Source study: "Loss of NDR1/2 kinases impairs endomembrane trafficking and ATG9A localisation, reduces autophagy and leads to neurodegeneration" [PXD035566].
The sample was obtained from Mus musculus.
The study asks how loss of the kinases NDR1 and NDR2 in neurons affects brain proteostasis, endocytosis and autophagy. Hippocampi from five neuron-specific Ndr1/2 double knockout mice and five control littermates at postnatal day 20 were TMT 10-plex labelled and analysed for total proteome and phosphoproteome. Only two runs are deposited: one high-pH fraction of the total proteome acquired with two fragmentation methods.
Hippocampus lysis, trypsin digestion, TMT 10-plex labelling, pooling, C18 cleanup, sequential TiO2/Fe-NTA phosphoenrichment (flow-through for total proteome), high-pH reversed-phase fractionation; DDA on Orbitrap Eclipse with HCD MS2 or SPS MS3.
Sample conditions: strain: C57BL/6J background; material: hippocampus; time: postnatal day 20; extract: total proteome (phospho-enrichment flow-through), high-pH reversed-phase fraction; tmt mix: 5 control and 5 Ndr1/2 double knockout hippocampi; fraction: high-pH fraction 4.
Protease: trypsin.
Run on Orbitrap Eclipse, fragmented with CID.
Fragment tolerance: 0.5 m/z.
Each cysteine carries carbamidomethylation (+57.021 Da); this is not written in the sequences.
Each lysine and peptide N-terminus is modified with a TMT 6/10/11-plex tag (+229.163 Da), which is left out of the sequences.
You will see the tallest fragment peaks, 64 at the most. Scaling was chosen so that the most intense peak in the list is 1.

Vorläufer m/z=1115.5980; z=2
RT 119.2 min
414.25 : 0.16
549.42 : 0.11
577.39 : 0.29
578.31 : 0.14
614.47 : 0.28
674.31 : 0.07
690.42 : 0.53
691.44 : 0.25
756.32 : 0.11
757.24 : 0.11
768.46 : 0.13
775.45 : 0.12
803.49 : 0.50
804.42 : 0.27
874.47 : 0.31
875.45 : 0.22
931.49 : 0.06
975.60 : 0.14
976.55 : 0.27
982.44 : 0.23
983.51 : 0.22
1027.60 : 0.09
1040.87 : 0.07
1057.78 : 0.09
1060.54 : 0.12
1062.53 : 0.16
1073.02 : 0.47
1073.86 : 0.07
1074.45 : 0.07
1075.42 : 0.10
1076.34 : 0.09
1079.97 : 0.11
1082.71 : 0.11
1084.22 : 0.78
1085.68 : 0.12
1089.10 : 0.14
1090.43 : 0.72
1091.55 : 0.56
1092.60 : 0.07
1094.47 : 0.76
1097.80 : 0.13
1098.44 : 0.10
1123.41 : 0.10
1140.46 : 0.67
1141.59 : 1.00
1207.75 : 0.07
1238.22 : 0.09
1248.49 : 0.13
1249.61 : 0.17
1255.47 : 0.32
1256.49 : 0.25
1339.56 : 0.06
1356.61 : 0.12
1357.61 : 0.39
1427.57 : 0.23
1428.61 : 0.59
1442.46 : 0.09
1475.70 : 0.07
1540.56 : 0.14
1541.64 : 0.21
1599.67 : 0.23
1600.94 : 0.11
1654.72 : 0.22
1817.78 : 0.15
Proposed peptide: ALYLIATN[Deamidated]GTPELQNPER
Estimated confidence: 99%
Formula: C96[13C]4H161N24[15N]O32
Error: -1.3 ppm
Intensity explained: 46%
Bond coverage: 9 of 17
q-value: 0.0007
Organism: Mus musculus
Observed mass: 2229.181 Da
Interpreted peaks: b8 1090.43, y10 1140.46, b8 iso1 1091.55, b4 690.42, b5 803.49, y11 1255.47, b6 874.47, b3 577.39, b5 iso1 804.42, b4 iso1 691.44, y11 iso1 1256.49, y8 982.44, y13 1427.57, b6 iso1 875.45, b2 414.25, a8 1062.53, b7 975.60, b3 iso1 578.31, y14 1540.56, b10 1248.49, y12 1356.61, a5 775.45, y6 756.32, a3 549.42, y10-NH3 1123.41, y12-NH3 1339.56